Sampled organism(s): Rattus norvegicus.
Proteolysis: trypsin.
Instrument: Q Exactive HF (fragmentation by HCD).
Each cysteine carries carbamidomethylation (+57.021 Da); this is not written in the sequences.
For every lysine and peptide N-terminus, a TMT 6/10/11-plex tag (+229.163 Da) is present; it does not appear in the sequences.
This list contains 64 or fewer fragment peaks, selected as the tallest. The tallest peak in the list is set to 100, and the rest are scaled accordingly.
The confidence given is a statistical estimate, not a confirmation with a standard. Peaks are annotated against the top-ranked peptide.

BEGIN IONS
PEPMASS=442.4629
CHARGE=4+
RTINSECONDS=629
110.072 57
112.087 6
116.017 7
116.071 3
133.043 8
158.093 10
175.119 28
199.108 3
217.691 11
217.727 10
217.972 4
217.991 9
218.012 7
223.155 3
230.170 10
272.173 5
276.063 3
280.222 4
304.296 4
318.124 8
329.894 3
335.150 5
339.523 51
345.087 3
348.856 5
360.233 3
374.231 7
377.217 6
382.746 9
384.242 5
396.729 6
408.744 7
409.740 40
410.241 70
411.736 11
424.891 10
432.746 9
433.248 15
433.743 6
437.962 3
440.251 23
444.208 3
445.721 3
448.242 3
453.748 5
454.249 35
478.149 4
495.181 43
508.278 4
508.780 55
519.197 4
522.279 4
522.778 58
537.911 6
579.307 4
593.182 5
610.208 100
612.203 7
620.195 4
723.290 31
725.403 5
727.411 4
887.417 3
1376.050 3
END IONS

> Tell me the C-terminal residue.
Arginine (R)

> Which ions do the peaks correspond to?
| m/z | ion |
|---|---|
| 175.119 | y(1) +R |
| 335.150 | y(2) +C |
| 495.181 | y(3) +C |
| 610.208 | y(4) +D |
| 723.290 | y(5) +I |
| 374.231 | b(2)++ +KC |
| 454.249 | b(3)++ +C |
| 522.778 | b(4)++ +H |
| 348.856 | b(4)+++ |
| 424.891 | b(6)+++ +ID |
| 158.093 | y(1)-NH3 |
| 318.124 | y(2)-NH3 |
| 478.149 | y(3)-NH3 |
| 593.182 | y(4)-NH3 |
| 437.962 | precursor-H2O++++ |
| 276.063 | int(DC) |
| 110.072 | immonium H |
| 112.087 | immonium R-NH3 |
| 133.043 | immonium C(cam) |
| 230.170 | intact tag |

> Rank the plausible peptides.
KCCHIDCCR
ID confidence: 99%